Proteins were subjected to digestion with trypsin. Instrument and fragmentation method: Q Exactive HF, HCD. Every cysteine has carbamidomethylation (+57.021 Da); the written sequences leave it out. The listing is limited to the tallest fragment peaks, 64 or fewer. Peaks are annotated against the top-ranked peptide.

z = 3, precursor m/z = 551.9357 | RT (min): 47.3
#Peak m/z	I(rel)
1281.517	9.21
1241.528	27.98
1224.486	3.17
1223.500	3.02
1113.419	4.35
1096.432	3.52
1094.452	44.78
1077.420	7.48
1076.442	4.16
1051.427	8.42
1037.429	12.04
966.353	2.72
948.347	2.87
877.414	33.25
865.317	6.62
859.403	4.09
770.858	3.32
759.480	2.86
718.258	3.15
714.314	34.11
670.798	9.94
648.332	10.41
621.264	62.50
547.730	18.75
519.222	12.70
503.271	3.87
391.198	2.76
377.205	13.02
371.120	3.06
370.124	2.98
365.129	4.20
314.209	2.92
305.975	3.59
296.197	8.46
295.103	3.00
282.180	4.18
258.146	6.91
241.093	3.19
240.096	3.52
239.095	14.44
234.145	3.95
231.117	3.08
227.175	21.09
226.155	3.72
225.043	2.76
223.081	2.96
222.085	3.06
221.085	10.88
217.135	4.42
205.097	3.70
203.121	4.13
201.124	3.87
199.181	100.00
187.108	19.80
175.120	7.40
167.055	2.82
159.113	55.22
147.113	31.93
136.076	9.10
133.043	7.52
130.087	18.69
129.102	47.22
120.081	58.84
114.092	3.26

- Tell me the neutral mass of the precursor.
  1652.785 Da, the result of (m/z minus 1.00728) times 3.

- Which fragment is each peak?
  147.113 = y1 +K | 377.205 = y3 +TE | 648.332 = y5 +RD | 1037.429 = y9 | 519.222 = y9^2 | 1094.452 = y10 +G | 547.730 = y10^2 | 1241.528 = y11 +F | 621.264 = y11^2 | 670.798 = y12^2 +V | 714.314 = y13^2 +S | 770.858 = y14^2 +I | 227.175 = b2 +II | 314.209 = b3 +S | 129.102 = y1-18 | 130.087 = y1-17 | 258.146 = y2-18 | 1076.442 = y10-18 | 1077.420 = y10-17 | 1223.500 = y11-18 | 1224.486 = y11-17 | 296.197 = b3-18 | 199.181 = a2 | 159.113 = int. SV-28 | 187.108 = int. SV | 201.124 = int. IS | 205.097 = int. FG | 365.129 = int. FGC | 391.198 = int. SVFG | 120.081 = F immonium | 133.043 = C(cam) immonium

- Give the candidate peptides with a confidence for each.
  {"IISVFGCGGDRDTEK": "firm, 99%"}

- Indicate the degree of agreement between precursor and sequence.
  The theoretical value, m/z 551.9349, yields a relative error of +1.5 ppm.

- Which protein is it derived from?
  UDP-N-acetylmuramoyl-L-alanyl-D-glutamate--2,6-diaminopimelate ligase (murE, Q182Z8), residues 369 to 383.

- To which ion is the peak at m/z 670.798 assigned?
  m/z 670.798 corresponds to y12^2, i.e. the last 12 residues (VFGCGGDRDTEK), charge 2+.